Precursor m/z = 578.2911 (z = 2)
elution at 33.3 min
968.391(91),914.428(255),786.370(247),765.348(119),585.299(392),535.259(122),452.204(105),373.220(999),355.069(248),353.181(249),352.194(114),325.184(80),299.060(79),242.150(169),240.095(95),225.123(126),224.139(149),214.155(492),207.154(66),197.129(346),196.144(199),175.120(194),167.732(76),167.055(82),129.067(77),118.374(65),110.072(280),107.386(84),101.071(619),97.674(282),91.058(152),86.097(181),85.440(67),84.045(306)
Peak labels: 373.220 = y3, 101.071 = a1, 214.155 = a2, 585.299 = y5, 84.045 = Imm-Q-NH3, 914.428 = y8, 353.181 = b3-NH3, 786.370 = y7, 175.120 = y1, 86.097 = Imm-L/I, 242.150 = b2, 224.139 = b2-H2O, 225.123 = b2-NH3, 765.348 = b7-H2O, 352.194 = b3-H2O
Best candidate: QLQSNPDPTR
Estimated confidence: near certain
Runners-up: none
Modified residues: none | Formula: C47H78N16O18 | Calculated mass: 1154.5680 Da | Error: -0.3 ppm | Share of listed intensity explained: 64% | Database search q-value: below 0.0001 | Neutral mass: 1154.568 Da | Residues whose order the peaks leave open: Q1-L2, S4-N5, P6-D7, P8-T9

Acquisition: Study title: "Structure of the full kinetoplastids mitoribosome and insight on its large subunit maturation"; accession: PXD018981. Organisms in this study: Leishmania tarentolae and Trypanosoma cruzi cruzi. The peptides come from proteins digested with trypsin. Instrument and fragmentation method: Q Exactive, HCD.